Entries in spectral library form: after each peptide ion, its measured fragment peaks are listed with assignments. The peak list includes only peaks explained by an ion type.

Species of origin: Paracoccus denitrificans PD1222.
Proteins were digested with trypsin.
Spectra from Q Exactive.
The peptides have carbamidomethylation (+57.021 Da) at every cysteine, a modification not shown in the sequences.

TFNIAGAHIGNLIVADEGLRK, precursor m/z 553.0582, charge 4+
171.113:6 <internal IG>;200.140:27 <y3-NH3++>;221.129:100 <a2+>;223.156:2 <internal HI-CO>;228.135:11 <internal NI>;249.123:16 <b2+>;251.151:5 <internal HI>;262.118:6 <internal FN>;
266.125:2 <internal GAH>;292.679:3 <y5-H2O++>;337.161:2 <internal AGAH>;345.156:2 <b3-H2O+>;363.167:6 <b3+>;394.716:2 <y7++>;444.250:2 <y8++>;473.320:8 <y4+>;
602.361:17 <y5+>;717.392:16 <y6+>;759.417:5 <y14-NH3++>;788.426:35 <y7+>;803.449:2 <y15++>;831.974:2 <y16++>;867.484:9 <y17++>;887.495:40 <y8+>;
1000.576:5 <y9+>;1284.723:6 <y12+>
Probability: 99%

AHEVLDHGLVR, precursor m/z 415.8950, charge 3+
86.097:60 <imm L/I>;102.056:4 <imm E>;110.072:100 <imm H>;112.087:3 <imm R-NH3>;158.092:4 <y1-NH3+>;175.119:28 <y1+>;181.109:26 <a2+>;185.165:5 <internal VL-CO>;
201.124:24 <internal EV-CO>;209.104:62 <b2+>;211.108:4 <internal EV-H2O>;213.160:3 <internal VL>;229.118:13 <internal EV>;253.093:3 <internal DH>;257.162:5 <y2-NH3+>;267.109:7 <internal HE>;
274.188:6 <y2+>;291.180:33 <y5++>;338.146:19 <b3+>;348.694:7 <y6++>;366.178:7 <internal HEV>;387.272:10 <y3+>;392.216:26 <y10+++>;396.230:4 <y7-H2O++>;
401.696:3 <b7++>;405.235:13 <y7++>;437.213:7 <b4+>;444.294:57 <y4+>;454.769:6 <y8++>;510.287:15 <y9-H2O++>;519.291:9 <y9++>;550.298:3 <b5+>;
581.353:19 <y5+>;665.325:8 <b6+>;696.379:14 <y6+>;809.463:11 <y7+>
Probability: 99%

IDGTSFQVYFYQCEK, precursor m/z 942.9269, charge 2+
136.076:11 <imm Y>;147.113:6 <y1+>;201.124:11 <a2+>;228.098:19 <internal GTS-H2O>;229.118:27 <b2+>;246.107:9 <internal GTS>;256.092:7 <internal DGT-H2O>;274.103:8 <internal DGT>;
276.133:9 <internal FQ>;276.159:7 <y2+>;286.140:13 <b3+>;361.134:7 <internal DGTS>;363.166:10 <internal SFQ>;369.177:10 <b4-H2O+>;375.207:7 <internal FQV>;436.188:44 <y3+>;
456.210:8 <b5-H2O+>;546.230:7 <y4-H2O+>;547.223:12 <y4-NH3+>;564.246:24 <y4+>;727.306:57 <y5+>;874.381:55 <y6+>;1037.442:100 <y7+>;1136.512:64 <y8+>;
1247.542:10 <y9-NH3+>;1264.575:36 <y9+>;1411.635:22 <y10+>;1498.674:23 <y11+>
Probability: 99%

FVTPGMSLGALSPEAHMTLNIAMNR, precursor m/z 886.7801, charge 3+
219.150:100 <a2+>;247.145:82 <b2+>;258.146:10 <internal SLG>;286.121:9 <internal PGM>;348.193:32 <b3+>;718.363:15 <y6+>;749.374:27 <y13++>;771.052:30 <y22+++>;
792.886:29 <y14++>;831.449:9 <y7+>;849.429:16 <y15++>;913.454:56 <y17++>;932.501:33 <y8+>;1013.522:27 <y19++>;1063.539:16 <y9+>;1156.075:14 <y22++>;
1200.602:15 <y10+>;1497.724:53 <y13+>;1584.766:31 <y14+>
Probability: 99%